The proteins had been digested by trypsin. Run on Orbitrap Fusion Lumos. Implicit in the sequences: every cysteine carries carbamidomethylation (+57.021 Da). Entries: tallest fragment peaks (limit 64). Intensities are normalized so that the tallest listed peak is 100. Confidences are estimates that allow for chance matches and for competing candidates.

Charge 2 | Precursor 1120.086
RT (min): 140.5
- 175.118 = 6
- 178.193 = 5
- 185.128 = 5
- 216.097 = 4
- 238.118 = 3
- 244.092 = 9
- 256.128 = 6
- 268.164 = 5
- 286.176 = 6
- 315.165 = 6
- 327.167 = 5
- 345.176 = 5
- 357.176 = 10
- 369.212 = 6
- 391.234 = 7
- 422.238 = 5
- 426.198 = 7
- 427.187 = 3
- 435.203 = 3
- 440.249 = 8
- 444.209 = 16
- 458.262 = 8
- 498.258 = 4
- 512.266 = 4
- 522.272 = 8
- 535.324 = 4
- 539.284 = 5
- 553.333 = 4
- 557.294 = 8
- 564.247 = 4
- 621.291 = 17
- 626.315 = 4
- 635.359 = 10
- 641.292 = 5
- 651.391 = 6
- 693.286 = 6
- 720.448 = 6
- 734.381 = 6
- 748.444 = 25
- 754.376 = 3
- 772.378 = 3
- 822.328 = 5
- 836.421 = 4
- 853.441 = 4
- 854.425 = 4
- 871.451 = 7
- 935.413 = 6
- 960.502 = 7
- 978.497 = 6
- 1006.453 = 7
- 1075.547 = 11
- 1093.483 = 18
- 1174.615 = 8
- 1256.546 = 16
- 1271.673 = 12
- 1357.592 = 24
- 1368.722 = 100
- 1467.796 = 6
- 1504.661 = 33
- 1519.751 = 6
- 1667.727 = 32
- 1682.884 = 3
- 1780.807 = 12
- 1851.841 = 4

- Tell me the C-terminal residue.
  It is lysine (K).

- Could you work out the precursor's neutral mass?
  The value is 2238.157 Da, the product of (m/z − 1.00728) and 2.

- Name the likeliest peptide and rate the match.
  SINELSQVPPPVMLLPDDFK
Conf.: 0.98

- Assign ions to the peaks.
  y_5 621.291; y_6 +L 734.381; y_8 +ML 978.497; y_10 +PV 1174.615; y_11 +P 1271.673; y_12 +P 1368.722; y_13 +V 1467.796; y_15 +SQ 1682.884; b_3 +SIN 315.165; b_4 +E 444.209; b_5 +L 557.294; b_7 +SQ 772.378; b_8 +V 871.451; b_4-H2O 426.198; b_4-NH3 427.187; b_5-H2O 539.284; b_6-H2O 626.315; b_7-H2O 754.376; b_8-H2O 853.441; b_8-NH3 854.425; int(INE) 357.176; int(VPPP) 391.234; int(QVPP) 422.238; int(PPPVM) 522.272; int(PPPVML) 635.359; int(PPVMLL) 651.391

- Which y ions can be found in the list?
  y5, y6, y8, y10, y11, y12, y13 and y15.

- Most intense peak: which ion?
  mz=1368.722; ion=y_12; description=the last 12 residues (PPPVMLLPDDFK), charge 1+

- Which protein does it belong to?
  Phosphatidylinositol 5-phosphate 4-kinase type-2 gamma (PIP4K2C, Q8TBX8), residues 58 to 77.